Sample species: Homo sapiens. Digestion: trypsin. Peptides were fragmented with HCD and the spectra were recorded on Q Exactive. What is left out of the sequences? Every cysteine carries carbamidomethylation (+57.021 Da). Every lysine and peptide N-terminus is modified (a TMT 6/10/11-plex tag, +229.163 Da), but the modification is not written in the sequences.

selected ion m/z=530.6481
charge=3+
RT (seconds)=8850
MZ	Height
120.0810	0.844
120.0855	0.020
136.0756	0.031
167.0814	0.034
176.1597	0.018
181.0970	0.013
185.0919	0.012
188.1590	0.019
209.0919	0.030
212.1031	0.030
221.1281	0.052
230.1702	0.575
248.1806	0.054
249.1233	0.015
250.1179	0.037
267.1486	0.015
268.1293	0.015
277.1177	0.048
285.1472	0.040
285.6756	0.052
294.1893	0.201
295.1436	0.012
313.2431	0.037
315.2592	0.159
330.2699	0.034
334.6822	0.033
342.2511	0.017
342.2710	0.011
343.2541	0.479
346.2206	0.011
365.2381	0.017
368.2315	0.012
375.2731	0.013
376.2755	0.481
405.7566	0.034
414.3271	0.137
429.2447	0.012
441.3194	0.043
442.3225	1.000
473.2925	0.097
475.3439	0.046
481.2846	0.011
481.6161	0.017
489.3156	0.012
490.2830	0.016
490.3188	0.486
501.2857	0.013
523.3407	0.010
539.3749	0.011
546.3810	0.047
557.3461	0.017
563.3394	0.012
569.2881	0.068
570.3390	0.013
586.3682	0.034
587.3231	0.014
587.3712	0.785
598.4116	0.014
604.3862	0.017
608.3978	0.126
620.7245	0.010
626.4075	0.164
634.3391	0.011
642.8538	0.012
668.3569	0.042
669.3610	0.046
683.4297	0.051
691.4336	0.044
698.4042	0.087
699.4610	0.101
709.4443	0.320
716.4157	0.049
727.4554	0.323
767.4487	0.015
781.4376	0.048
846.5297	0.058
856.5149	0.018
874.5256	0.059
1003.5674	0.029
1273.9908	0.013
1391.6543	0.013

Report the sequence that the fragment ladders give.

The precursor m/z of 530.6481 at charge 3+ translates to a neutral mass of 1588.922 Da.

y-ion series, C-terminus onward, starting at 19.018 (water plus a proton):
y1 376.2755: +357.2577 = K(+229.16)
y2 490.3188: +114.0433 = N
y3 587.3712: +97.0524 = P
y4 716.4157: +129.0445 = E
MH+ minus the last y ion: 873.51 = a gap, left open

b series | from N-terminus | start H+ (1.007):
b1 343.2541: +342.2468 = L/I with the terminal +229.16
b2 442.3225: +99.0684 = V
b3 539.3749: +97.0524 = P
b4 626.4075: +87.0326 = S
b5 727.4554: +101.0479 = T
b6 874.5256: +147.0702 = F
b7 1003.5674: +129.0418 = E
MH+ less water exceeds the last b ion by 568.35, corresponding to a gap, left open

Answer: the peptide is LVPSTFEPNK, with calculated mass 1588.923 Da. Caveat: nothing in these steps tells L from I.

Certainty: confident, 99%
Fragment assignments: immonium F = 120.0810 | int. PS-H2O = 167.0814 | int. PS = 185.0919 | int. PN = 212.1031 | int. TF-CO = 221.1281 | intact tag = 230.1702 | int. TF = 249.1233 | int. FE = 277.1177 | y3-NH3++ = 285.6756 | y3++ = 294.1893 | a1 = 315.2592 | b1 = 343.2541 | y1 = 376.2755 | a2 = 414.3271 | b2 = 442.3225 | y2-NH3 = 473.2925 | y2 = 490.3188 | b3 = 539.3749 | y3-NH3 = 570.3390 | y3 = 587.3712 | a4 = 598.4116 | b4-H2O = 608.3978 | b4 = 626.4075 | y4-H2O = 698.4042 | a5 = 699.4610 | b5-H2O = 709.4443 | y4 = 716.4157 | b5 = 727.4554 | a6 = 846.5297 | b6-H2O = 856.5149 | b6 = 874.5256 | b7 = 1003.5674